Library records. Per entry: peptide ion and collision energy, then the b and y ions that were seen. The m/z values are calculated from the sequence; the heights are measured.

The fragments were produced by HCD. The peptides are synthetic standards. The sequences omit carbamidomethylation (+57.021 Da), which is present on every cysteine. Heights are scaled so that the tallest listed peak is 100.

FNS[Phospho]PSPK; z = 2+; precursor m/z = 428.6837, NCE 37
147.113 58 y1
244.166 100 y2
262.119 20 b2
428.250 15 y4
709.292 6 y6

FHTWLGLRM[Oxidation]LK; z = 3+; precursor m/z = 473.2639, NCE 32
147.113 14 y1
260.197 3 y2
285.135 100 b2
367.223 4 y6++
386.182 9 b3
407.232 2 y3
423.765 10 y7++
506.280 5 b8++
516.805 19 y8++
563.333 5 y4
567.329 66 y9++
579.797 2 b9++
635.858 9 y10++
676.417 2 y5
733.439 22 y6
846.523 19 y7
1032.602 2 y8

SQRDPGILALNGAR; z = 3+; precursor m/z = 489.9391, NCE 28
175.119 6 y1
216.098 1 b2
265.656 4 y5++
301.174 2 y6++
303.178 14 y3
321.154 7 b6++
357.716 9 y7++
377.696 19 b7++
417.220 58 y4
434.238 25 b8++
469.756 13 b9++
487.226 9 b4
530.305 76 y5
583.320 1 b11++
601.342 100 y6
626.860 4 y12++
641.300 47 b6
714.426 47 y7
754.384 94 b7
827.510 2 y8
867.468 12 b8
938.505 14 b9

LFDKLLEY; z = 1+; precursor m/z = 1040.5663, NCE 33
261.160 14 b2
376.187 21 b3
504.282 39 b4
617.366 100 b5
665.387 5 y5
730.450 44 b6
859.492 21 b7

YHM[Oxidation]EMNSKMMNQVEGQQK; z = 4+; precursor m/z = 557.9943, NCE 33
147.113 9 y1
275.171 10 y2
301.130 30 b2
344.685 1 y6++
403.230 1 y3
411.649 1 b6++
448.165 1 b3
460.251 37 y4
471.852 1 b11+++
519.213 2 b8++
531.256 1 y9++
577.208 9 b4
584.733 12 b9++
589.294 100 y5
650.253 8 b10++
688.362 21 y6
707.275 13 b11++
708.248 10 b5
771.304 7 b12++
822.291 5 b6
909.323 4 b7

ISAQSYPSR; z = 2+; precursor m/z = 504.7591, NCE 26
175.119 2 y1
201.123 38 b2
262.151 3 y2
272.160 2 b3
359.204 39 y3
369.182 13 y6++
400.219 10 b4
404.701 12 y7++
448.217 6 y8++
487.251 5 b5
522.267 31 y4
609.299 100 y5
650.314 2 b6
737.358 48 y6
808.395 79 y7
895.427 81 y8

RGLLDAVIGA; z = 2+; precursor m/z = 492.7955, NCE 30
147.076 29 y2
260.160 16 y3
313.685 4 b6++
363.219 4 b7++
555.325 9 b5
626.362 33 b6
725.430 100 b7
838.515 25 b8
895.536 3 b9

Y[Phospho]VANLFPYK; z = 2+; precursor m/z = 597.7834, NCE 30
147.113 10 y1
310.176 12 y2
343.105 28 b2
407.229 100 y3
414.142 7 b3
528.185 6 b4
554.297 34 y4
641.269 12 b5
667.381 10 y5
781.424 21 y6
788.338 2 b6
852.461 73 y7
951.530 4 y8

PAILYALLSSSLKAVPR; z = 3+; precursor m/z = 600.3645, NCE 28
169.097 65 b2
272.172 11 y2
282.181 52 b3
285.690 1 y5++
371.240 4 y3
385.748 2 y7++
395.265 17 b4
429.264 4 y8++
442.277 11 y4
472.780 11 y9++
529.322 14 y10++
558.329 6 b5
570.372 10 y5
585.864 21 y11++
621.382 49 y12++
629.366 8 b6
683.456 4 y6
702.914 100 y13++
742.450 6 b7
759.456 82 y14++
770.488 6 y7
815.998 56 y15++
851.517 32 y16++
855.534 2 b8
857.520 10 y8
942.566 1 b9
944.552 26 y9
1057.636 13 y10
1170.720 4 y11
1241.758 3 y12

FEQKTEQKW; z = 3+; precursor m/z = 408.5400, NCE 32
205.097 94 y1
277.118 35 b2
333.192 100 y2
346.174 7 y5++
405.177 4 b3
410.222 20 y6++
461.251 28 y3
474.251 13 y7++
538.772 15 y8++
590.293 24 y4
634.320 4 b5
691.341 61 y5
819.436 46 y6